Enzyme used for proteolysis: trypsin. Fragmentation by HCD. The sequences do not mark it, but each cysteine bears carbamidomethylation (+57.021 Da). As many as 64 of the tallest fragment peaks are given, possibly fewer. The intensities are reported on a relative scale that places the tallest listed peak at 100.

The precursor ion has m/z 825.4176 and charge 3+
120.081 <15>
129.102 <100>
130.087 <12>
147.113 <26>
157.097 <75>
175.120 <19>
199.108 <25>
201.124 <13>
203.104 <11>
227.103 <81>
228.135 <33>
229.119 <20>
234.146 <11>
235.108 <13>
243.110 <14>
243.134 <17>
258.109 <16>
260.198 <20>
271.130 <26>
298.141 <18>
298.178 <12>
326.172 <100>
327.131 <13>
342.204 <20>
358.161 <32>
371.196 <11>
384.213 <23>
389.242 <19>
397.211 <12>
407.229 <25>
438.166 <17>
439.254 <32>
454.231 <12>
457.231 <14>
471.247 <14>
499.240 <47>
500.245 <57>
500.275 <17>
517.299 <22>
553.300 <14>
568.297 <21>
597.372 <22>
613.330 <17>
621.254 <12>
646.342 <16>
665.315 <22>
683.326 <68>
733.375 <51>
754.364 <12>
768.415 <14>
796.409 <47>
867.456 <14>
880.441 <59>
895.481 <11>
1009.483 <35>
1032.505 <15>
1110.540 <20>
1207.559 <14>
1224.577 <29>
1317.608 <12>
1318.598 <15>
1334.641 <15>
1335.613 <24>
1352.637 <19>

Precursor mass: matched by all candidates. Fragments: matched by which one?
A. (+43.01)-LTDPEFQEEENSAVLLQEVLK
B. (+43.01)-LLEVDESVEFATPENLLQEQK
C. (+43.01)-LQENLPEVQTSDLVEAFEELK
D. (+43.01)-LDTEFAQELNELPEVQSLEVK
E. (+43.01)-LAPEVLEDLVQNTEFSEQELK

(+43.01)-LAPEVLEDLVQNTEFSEQELK, listed as E.

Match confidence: firm
Explained peaks: 120.08 imm(F), 129.10 a(1), 130.09 y(1)-NH3, 147.11 y(1), 157.10 b(1), 228.14 b(2), 260.20 y(2), 298.14 internal-APE, 326.17 internal-PEV, 342.20 internal-EVL, 358.16 internal-LED, 371.20 internal-QEL, 389.24 y(3), 397.21 internal-APEV, 439.25 internal-PEVL, 454.23 b(4), 457.23 internal-VLED, 471.25 internal-EVLE, 500.28 y(4)-NH3, 517.30 y(4), 553.30 b(5), 568.30 internal-PEVLE, 646.34 y(5), 683.33 internal-PEVLED, 733.38 y(6), 880.44 y(7), 1009.48 y(8), 1110.54 y(9), 1207.56 y(10)-NH3, 1224.58 y(10), 1335.61 y(11)-NH3, 1352.64 y(11)